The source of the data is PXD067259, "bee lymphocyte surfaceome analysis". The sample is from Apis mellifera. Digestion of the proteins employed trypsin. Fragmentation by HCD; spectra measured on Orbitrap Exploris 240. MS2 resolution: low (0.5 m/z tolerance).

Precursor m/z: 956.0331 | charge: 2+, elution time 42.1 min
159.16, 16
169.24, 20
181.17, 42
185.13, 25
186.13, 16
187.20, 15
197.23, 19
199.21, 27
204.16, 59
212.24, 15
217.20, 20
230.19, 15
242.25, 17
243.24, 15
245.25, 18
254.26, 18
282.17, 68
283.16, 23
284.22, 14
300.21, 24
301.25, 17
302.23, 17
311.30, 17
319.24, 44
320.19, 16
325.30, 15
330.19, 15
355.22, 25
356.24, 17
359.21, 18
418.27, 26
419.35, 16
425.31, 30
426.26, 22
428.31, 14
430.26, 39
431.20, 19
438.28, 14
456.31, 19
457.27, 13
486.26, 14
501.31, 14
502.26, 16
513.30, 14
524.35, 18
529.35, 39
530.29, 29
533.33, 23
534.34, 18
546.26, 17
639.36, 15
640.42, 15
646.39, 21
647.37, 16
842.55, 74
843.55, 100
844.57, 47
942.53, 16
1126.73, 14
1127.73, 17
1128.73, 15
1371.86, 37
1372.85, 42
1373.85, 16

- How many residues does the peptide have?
  18 amino acid residues.

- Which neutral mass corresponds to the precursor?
  The m/z less the proton mass (1.00728), all multiplied by 2, is 1910.052 Da.

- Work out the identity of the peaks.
  y2 +GK at 204.16, y3 +D at 319.24, y4 +V at 418.27, y5 +D at 533.33, y6 +L at 646.39, y11 at 1126.73, b2 +IK at 242.25, b5-NH3 at 524.35, a3 at 311.30, a5 at 513.30, y8 or b8 at 842.55

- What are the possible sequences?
  * IKPTTPFGQVPVLDVDGK, probability 0.99

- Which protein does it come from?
  glutathione transferase (LOC552283, A0A7M7L0F8), residues 270 to 287.

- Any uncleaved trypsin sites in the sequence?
  No.

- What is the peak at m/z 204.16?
  m/z 204.16 is due to y2, that is, the last 2 residues (GK), charge 1+.

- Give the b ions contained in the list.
  b2.